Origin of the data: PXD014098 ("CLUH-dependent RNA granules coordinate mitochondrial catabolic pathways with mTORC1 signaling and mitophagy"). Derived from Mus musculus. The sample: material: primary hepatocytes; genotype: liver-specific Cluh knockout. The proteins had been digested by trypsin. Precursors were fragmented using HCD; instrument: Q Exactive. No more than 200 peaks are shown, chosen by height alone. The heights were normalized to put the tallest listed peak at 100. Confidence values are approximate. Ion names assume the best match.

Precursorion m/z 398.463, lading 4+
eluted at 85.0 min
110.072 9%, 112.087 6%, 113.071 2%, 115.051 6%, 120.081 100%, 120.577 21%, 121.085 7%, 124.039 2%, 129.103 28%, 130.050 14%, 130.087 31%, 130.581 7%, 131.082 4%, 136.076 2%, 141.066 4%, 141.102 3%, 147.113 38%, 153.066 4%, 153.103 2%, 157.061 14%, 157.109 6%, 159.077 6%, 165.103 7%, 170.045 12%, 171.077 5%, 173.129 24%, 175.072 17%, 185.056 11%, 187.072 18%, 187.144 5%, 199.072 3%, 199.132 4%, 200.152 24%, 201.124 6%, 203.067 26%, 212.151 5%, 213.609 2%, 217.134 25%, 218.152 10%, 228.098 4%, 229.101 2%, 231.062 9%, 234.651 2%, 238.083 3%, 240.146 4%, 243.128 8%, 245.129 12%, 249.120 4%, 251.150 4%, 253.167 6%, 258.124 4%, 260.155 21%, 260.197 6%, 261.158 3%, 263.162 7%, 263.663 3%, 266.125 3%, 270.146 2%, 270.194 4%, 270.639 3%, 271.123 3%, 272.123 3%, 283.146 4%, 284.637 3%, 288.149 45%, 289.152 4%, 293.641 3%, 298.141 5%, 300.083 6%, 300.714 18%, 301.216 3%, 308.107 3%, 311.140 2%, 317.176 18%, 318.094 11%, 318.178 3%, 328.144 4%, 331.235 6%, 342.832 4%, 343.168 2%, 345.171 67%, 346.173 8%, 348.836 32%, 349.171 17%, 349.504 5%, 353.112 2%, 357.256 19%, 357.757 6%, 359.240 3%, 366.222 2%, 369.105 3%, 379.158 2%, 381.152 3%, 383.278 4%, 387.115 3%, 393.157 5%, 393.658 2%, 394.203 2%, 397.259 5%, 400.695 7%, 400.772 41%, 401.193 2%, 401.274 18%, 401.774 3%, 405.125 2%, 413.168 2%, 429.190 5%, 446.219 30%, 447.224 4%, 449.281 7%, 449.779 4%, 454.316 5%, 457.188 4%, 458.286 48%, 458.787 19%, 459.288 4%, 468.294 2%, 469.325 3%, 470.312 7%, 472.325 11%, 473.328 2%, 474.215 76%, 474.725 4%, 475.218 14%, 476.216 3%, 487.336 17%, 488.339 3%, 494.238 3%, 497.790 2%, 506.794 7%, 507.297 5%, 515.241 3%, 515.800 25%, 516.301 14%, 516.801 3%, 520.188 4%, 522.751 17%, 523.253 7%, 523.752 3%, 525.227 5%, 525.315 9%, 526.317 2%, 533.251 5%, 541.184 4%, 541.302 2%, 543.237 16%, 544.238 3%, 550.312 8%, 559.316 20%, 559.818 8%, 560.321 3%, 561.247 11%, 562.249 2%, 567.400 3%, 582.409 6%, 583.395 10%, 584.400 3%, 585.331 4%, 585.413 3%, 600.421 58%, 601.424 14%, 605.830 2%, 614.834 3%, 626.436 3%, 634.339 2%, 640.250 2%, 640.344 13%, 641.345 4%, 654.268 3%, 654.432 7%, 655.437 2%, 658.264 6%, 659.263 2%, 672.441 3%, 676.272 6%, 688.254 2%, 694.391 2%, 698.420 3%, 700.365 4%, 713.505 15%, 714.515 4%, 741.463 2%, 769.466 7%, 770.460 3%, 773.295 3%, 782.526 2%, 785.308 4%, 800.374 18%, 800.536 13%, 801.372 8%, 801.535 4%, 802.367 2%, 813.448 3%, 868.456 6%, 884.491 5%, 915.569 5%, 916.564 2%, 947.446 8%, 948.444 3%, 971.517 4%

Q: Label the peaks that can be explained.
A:
  147.113 y1
  218.152 y2
  331.235 y3
  487.336 y4
  600.421 y5
  300.714 y5 2+
  713.505 y6
  357.256 y6 2+
  800.536 y7
  400.772 y7 2+
  915.569 y8
  458.286 y8 2+
  515.800 y9 2+
  559.316 y10 2+
  288.149 b2
  345.171 b3
  474.215 b4
  561.247 b5
  676.272 b6
  129.103 y1-H2O
  130.087 y1-NH3
  201.124 y2-NH3
  469.325 y4-H2O
  470.312 y4-NH3
  583.395 y5-NH3
  782.526 y7-H2O
  449.281 y8-H2O 2+
  506.794 y9-H2O 2+
  550.312 y10-H2O 2+
  614.834 y11-H2O 2+
  271.123 b2-NH3
  328.144 b3-NH3
  457.188 b4-NH3
  543.237 b5-H2O
  272.123 b5-H2O 2+
  658.264 b6-H2O
  773.295 b7-H2O
  260.155 a2
  317.176 a3
  446.219 a4
  533.251 a5
  394.203 p-NH3 4+
  159.077 GE-CO internal
  175.072 SD-CO internal
  185.056 SD-H2O internal
  187.072 GE internal
  203.067 SD internal
  231.062 DD internal
  270.194 LR internal
  300.083 SDD-H2O internal
  318.094 SDD internal
  383.278 ILR internal
  405.125 SDDS internal
  454.316 LRLA internal
  112.087 imm(R-NH3)
  261.158 a2 13C
  289.152 b2 13C
  301.216 y5 2+ 13C
  318.178 a3 13C
  346.173 b3 13C
  357.757 y6 2+ 13C
  401.274 y7 2+ 13C
  401.774 y7 2+ 13C2
  447.224 a4 13C
  449.779 y8-H2O 2+ 13C
  458.787 y8 2+ 13C
  459.288 y8 2+ 13C2
  475.218 b4 13C
  488.339 y4 13C
  507.297 y9-H2O 2+ 13C
  516.301 y9 2+ 13C
  516.801 y9 2+ 13C2
  544.238 b5-H2O 13C
  559.818 y10 2+ 13C
  560.321 y10 2+ 13C2
  562.249 b5 13C
  584.400 y5-NH3 13C
  601.424 y5 13C
  659.263 b6-H2O 13C
  801.535 y7 13C

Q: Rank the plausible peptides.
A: RMGESDDSILRLAK
Probability: 99%